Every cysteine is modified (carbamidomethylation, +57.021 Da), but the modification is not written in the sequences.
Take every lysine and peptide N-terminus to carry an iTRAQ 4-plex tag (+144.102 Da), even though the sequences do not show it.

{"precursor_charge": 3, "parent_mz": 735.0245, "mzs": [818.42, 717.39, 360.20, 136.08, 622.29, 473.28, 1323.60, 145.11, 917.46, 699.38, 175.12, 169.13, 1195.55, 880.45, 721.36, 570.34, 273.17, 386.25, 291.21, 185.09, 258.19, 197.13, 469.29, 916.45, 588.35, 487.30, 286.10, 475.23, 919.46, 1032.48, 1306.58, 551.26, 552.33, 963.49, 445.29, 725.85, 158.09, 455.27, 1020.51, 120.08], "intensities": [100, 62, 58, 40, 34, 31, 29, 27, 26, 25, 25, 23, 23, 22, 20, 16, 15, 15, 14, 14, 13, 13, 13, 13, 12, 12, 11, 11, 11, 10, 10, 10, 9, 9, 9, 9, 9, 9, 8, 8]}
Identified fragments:
175.12 → y(1)
360.20 → y(3)
475.23 → y(4)
622.29 → y(5)
721.36 → y(6)
818.42 → y(7)
919.46 → y(8)
1020.51 → y(9)
258.19 → b(1)
386.25 → b(2)
487.30 → b(3)
588.35 → b(4)
717.39 → b(5)
880.45 → b(6)
158.09 → y(1)-NH3
1306.58 → y(12)-NH3
469.29 → b(3)-H2O
570.34 → b(4)-H2O
699.38 → b(5)-H2O
963.49 → b(7)-H2O
169.13 → internal-PV-CO
197.13 → internal-PV
120.08 → imm(F)
136.08 → imm(Y)
145.11 → intact tag
Assignment: IQTTEYTSDTTPVFDQGR, probability 99%
Monoisotopic mass: 2202.0562 Da; Matched intensity: 72%; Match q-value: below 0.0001; Organism: Mus musculus

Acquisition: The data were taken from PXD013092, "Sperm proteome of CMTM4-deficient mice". The biological material was derived from Mus musculus. Experimental condition: material: sperm; itraq mix: Cmtm4 knockout and wild type. Enzyme used for proteolysis: trypsin. Instrument used: Q Exactive.